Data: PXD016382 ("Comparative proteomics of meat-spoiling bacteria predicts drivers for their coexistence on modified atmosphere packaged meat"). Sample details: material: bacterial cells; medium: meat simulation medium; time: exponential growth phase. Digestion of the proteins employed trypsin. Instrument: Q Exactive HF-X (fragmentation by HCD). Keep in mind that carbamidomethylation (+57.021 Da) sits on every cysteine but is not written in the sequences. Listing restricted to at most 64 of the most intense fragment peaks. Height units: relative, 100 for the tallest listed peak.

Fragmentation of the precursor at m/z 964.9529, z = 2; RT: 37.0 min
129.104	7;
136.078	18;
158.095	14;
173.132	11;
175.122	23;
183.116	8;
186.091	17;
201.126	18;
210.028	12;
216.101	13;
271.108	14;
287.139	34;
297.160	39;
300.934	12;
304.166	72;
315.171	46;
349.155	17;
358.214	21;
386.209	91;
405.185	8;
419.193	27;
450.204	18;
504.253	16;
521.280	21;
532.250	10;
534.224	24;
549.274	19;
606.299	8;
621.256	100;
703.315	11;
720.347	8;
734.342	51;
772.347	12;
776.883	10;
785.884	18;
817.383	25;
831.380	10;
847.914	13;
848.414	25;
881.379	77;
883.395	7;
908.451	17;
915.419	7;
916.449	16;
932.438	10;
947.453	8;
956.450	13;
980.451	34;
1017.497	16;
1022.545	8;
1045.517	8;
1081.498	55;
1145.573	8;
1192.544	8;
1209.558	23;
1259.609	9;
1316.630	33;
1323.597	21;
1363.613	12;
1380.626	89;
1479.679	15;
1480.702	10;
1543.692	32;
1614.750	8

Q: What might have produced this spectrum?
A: VTNAYGNQTVM(+15.99)ISDDER
Match confidence: 0.99

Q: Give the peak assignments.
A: imm Y (136.078) | y1-NH3 (158.095) | a2 (173.132) | y1 (175.122) | b2-H2O (183.116) | internal-NA (186.091) | b2 (201.126) | internal-TN (216.101) | y2-NH3 (287.139) | b3-H2O (297.160) | y2 (304.166) | b3 (315.171) | internal-NAY (349.155) | a4 (358.214) | b4 (386.209) | y3 (419.193) | internal-TNAY (450.204) | a5 (521.280) | b5-NH3 (532.250) | y4 (534.224) | b5 (549.274) | b6 (606.299) | y5 (621.256) | b7-NH3 (703.315) | b7 (720.347) | y6 (734.342) | y13++ (772.347) | y7-CH4SO (817.383) | b8-NH3 (831.380) | y7 (881.379) | y16++ (915.419) | y8-CH4SO (916.449) | y8 (980.451) | y9-CH4SO (1017.497) | y9 (1081.498) | y10 (1209.558) | y11-CH4SO (1259.609) | y12-CH4SO (1316.630) | y11 (1323.597) | y12 (1380.626) | y13 (1543.692)

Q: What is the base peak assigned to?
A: Identity of m/z 621.256: y5 - the last 5 residues (SDDER), charge 1+.

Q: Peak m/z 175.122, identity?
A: That peak, m/z 175.122, is y1: the last residue (R), charge 1+.